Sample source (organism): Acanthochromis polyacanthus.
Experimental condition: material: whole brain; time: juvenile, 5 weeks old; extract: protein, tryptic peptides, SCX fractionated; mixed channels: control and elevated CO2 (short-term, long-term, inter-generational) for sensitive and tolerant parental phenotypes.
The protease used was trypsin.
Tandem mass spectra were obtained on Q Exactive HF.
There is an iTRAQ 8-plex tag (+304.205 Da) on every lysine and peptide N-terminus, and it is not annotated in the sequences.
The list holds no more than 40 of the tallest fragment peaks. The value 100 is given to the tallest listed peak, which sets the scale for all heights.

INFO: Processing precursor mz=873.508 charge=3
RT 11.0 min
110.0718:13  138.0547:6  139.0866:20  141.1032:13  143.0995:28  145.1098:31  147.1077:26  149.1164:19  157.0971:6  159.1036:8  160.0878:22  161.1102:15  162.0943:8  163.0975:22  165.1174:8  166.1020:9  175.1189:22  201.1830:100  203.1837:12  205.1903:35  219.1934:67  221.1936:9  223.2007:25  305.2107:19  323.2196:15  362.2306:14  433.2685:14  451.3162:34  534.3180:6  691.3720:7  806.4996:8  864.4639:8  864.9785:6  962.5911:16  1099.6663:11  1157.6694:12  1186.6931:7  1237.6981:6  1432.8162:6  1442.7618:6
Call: GATYGKPVHHGVNQIK (fairly confident, 90%)
Matched intensity: 20%
Protein match: Ribosomal protein L15 (A0A3Q1F737)
Protein positions: 78-93
Measured neutral mass: 2617.502 Da
Annotation:
y1: 451.3162
y4: 806.4996
y6: 962.5911
y7: 1099.6663
y10: 1432.8162
b1: 362.2306
b2: 433.2685
b3: 534.3180
b6: 1186.6931
immonium H: 110.0718
intact tag: 305.2107